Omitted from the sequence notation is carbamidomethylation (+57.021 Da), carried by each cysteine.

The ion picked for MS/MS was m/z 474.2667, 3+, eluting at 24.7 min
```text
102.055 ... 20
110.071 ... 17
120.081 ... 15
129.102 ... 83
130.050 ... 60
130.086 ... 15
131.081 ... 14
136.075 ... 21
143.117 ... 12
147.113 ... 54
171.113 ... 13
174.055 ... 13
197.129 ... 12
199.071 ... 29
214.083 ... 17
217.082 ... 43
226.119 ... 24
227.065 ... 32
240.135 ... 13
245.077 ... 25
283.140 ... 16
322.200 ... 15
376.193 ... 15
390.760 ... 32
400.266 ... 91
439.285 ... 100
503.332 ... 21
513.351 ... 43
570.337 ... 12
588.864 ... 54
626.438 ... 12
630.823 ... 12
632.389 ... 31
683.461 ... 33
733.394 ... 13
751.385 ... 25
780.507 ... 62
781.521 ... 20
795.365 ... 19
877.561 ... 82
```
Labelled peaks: {"129.10": "y1-H2O", "130.05": "a1", "130.09": "y1-NH3", "143.12": "int(GL-CO)", "147.11": "y1", "171.11": "int(GL)", "217.08": "a2", "227.07": "b2-H2O", "245.08": "b2", "390.76": "y7++", "400.27": "y3", "439.29": "y8++", "503.33": "y9++", "513.35": "y4", "588.86": "y11++", "626.44": "y5", "683.46": "y6", "780.51": "y7", "795.37": "b8", "877.56": "y8"}
Potential peptides:
* (ac)-DSGNKPPGLLPRK (0.99)
Share of listed intensity explained: 71% | Protein: Glutathione S-transferase kappa 1 (GSTK1, Q9Y2Q3) | Residues: 50-62 | Taxon: Homo sapiens | Measured neutral mass: 1419.778 Da | Residues the ladder does not order: D1-S2, G3-N4, P11-R12

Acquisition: Taxon: Homo sapiens. Digested with trypsin. Peptide fragmentation: HCD.